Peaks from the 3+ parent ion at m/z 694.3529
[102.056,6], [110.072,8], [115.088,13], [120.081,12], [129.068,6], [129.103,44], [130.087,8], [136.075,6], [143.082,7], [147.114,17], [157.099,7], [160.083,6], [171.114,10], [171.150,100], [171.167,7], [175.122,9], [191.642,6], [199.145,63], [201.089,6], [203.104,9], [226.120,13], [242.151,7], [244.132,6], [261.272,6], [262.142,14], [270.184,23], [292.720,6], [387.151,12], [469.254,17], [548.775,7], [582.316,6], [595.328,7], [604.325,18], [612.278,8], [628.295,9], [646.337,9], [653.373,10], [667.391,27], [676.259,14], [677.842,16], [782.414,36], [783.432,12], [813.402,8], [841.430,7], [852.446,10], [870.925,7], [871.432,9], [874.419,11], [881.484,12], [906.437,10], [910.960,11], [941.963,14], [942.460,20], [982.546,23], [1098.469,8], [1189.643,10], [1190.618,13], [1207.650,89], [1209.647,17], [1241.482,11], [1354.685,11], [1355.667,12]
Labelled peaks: 147.114 is y1, 469.254 is y4, 653.373 is y6, 782.414 is y7, 881.484 is y8, 982.546 is y9, 1207.650 is y11, 604.325 is y11 2+, 1354.685 is y12, 677.842 is y12 2+, 813.402 is y15 2+, 870.925 is y16 2+, 906.437 is y17 2+, 941.963 is y18 2+, 199.145 is b2, 270.184 is b3, 628.295 is b7, 129.103 is y1-H2O, 130.087 is y1-NH3, 1189.643 is y11-H2O, 1190.618 is y11-NH3, 595.328 is y11-H2O 2+, 171.150 is a2, 115.088 is int AA-CO, 143.082 is int AA, 157.099 is int GV, 171.114 is int VA, 201.089 is int EA, 226.120 is int PQ, 242.151 is int VAA, 387.151 is int DDGV, 102.056 is imm(E), 110.072 is imm(H), 871.432 is y16 2+ 13C, 942.460 is y18 2+ 13C
Sequence: VVAADDGVM[+15.9949]PQTVEAINHAK
Estimated confidence: firm, 99%
Modified residues: oxidation on M9 | Error: +5.3 ppm | Explained intensity: 72% | Backbone bonds with an ion: 13 of 19 | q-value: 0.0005

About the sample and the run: Sample: Desulfofundulus sp. TPOSR. The sample: strain: TPOSR (DSM 110707); genome: GCF_011393055.1; material: cells; treatment: methanol (20 mM) as electron donor; time: mid-exponential phase. Proteins were subjected to digestion with trypsin. Spectra were recorded on Orbitrap Exploris 480 using HCD fragmentation.